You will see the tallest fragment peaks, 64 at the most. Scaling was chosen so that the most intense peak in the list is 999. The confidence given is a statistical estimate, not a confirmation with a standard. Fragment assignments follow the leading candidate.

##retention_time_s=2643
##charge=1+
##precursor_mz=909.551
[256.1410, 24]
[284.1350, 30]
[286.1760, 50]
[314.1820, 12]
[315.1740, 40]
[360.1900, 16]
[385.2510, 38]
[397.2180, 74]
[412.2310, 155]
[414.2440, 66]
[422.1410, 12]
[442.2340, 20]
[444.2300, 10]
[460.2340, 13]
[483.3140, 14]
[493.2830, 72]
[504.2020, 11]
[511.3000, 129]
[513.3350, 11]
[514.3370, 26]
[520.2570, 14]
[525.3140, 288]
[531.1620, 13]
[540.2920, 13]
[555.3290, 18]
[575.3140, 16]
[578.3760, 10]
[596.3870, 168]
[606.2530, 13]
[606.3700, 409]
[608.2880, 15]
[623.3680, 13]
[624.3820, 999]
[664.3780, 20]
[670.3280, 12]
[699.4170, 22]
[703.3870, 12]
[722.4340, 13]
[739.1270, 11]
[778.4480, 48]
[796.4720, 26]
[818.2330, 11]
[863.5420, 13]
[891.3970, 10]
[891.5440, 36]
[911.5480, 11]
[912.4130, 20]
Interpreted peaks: y3+ +PGL = 286.1760 | y4+ +V = 385.2510 | y5+ +K = 513.3350 | y6+ +W = 699.4170 | y7+ +P = 796.4720 | b3+ +IPW = 397.2180 | b4+ +K = 525.3140 | b5+ +V = 624.3820 | b7+ +PG = 778.4480 | b5-H2O+ = 606.3700 | a5+ = 596.3870 | parent-H2O+ = 891.5440 | internal-PW-CO = 256.1410 | internal-PW = 284.1350 | internal-WK = 315.1740 | internal-PWK = 412.2310 | internal-WKV = 414.2440 | internal-PWKV = 511.3000
Suggested sequence: IPWKVPGL, 0.99
Chemical formula: C46H72N10O9
Intensity explained: 85%
Protein's organism: Homo sapiens
Precursor neutral mass: 908.544 Da
Residues whose order the peaks leave open: P6-G7

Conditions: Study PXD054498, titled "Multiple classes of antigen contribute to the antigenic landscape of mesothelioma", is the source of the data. organism=Homo sapiens. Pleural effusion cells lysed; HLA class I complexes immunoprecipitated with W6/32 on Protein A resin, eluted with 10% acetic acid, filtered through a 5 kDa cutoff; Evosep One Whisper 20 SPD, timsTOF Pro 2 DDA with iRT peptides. Recorded for this sample: material: pleural effusion cells; clinical group: epithelioid malignant pleural mesothelioma; extract: HLA class I peptides (W6/32 immunoprecipitation). No digest: the peptides were measured without adding a protease. Instrument of acquisition: Bruker Daltonics timsTOF series.